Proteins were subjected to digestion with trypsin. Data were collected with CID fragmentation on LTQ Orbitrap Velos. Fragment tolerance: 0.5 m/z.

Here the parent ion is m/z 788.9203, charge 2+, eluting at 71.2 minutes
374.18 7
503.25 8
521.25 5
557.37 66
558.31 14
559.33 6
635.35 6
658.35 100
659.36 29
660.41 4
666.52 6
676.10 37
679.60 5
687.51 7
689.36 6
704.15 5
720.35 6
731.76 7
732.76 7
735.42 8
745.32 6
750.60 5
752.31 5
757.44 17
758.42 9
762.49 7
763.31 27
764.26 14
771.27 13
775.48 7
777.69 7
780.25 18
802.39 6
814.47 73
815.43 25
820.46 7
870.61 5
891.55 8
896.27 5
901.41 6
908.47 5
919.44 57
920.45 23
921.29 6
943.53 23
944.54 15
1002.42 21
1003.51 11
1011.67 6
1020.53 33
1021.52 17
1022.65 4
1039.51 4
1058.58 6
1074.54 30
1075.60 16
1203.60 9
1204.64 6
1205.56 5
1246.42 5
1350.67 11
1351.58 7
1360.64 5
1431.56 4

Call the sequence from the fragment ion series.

Given a precursor m/z of 788.9203 and a charge of 2+, the neutral mass equals 1575.826 Da.

y series, read from the C-terminus, starting from water plus a proton (19.018):
y 557.37: +538.35 = residues left unassigned
y 658.35: +100.98 = T
y 757.44: +99.09 = V
y 814.47: +57.03 = G
y 943.53: +129.06 = E
y 1074.54: +131.01 = M
y 1203.60: +129.06 = E
y 1350.67: +147.07 = F
Step from the last y ion to MH+: 226.16 = tentatively E + P, or L/I + L/I, order unknown

Series: b; read from: N-terminus; start: a proton (1.007):
b 374.18: +373.17 = residues left unassigned
b 503.25: +129.07 = E
b 763.31: +260.06 = tentatively E + M, or F + L/I, or L/I + M(+15.99), or P + Y, order unknown
b 820.46: +57.15 = G
b 919.44: +98.98 = V
b 1020.53: +101.09 = T
Final b -> MH+ less water: 538.29 = residues left unassigned

Putting the steps together: [226.16 Da]FEMEGVT[538.35 Da]. This is not a full sequence.

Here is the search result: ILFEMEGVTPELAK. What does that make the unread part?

Gap 226.16 -> IL (226.168)
Gap 538.35 -> PELAK (538.311)
Peptide mass: 1575.822 Da (calculated).

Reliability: 99%
Assigned peaks:
- 374.18: b3
- 503.25: b4
- 557.37: y5
- 558.31: y5 13C
- 658.35: y6
- 659.36: y6 13C
- 676.10: y12(2+)
- 735.42: a6
- 745.32: b6-18
- 757.44: y7
- 758.42: y7 13C
- 763.31: b6
- 764.26: b6 13C
- 780.25: precursor-18(2+)
- 802.39: b7-18
- 814.47: y8
- 815.43: y8 13C
- 820.46: b7
- 901.41: b8-18
- 919.44: b8
- 920.45: b8 13C
- 943.53: y9
- 944.54: y9 13C
- 1002.42: b9-18
- 1003.51: b9-18 13C
- 1020.53: b9
- 1021.52: b9 13C
- 1074.54: y10
- 1075.60: y10 13C
- 1203.60: y11
- 1204.64: y11 13C
- 1350.67: y12
- 1351.58: y12 13C